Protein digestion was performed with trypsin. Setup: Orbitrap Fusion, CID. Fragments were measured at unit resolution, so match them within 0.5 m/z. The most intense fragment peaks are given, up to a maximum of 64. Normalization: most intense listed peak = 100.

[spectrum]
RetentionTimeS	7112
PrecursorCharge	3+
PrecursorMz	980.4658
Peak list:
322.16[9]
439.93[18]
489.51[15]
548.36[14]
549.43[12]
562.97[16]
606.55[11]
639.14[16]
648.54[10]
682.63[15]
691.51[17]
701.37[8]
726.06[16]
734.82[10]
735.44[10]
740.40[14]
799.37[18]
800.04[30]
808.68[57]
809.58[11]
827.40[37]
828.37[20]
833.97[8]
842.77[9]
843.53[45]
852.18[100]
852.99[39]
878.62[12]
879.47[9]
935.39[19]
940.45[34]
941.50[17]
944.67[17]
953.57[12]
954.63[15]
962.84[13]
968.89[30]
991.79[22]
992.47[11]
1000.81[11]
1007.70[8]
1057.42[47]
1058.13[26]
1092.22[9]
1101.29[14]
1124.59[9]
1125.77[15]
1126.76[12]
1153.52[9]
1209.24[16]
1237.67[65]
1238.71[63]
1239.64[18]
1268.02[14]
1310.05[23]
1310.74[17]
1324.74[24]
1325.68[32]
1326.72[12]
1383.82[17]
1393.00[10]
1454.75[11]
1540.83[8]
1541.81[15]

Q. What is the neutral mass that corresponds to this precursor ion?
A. Neutral mass: 2938.376 Da; formula: (m/z − 1.00728) × 3.

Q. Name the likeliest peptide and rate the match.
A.
1. (+304.21)-TYHGDVFSTSSESPSIISSESDFR [99%]

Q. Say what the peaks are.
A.
y_2	322.16
b_5++	439.93
b_6++	489.51
b_7++	562.97
b_8++	606.55
y_6	740.40
b_12-H2O++	799.37
b_12++	808.68
y_7	827.40
y_7 M+1	828.37
b_13++	852.18
b_5	878.62
y_8	940.45
y_8 M+1	941.50
b_16-H2O++	991.79
b_16++	1000.81
b_17++	1057.42
b_7	1124.59
y_11	1237.67
y_11 M+1	1238.71
y_23++	1268.02
b_22++	1310.05
y_12	1324.74
y_14	1540.83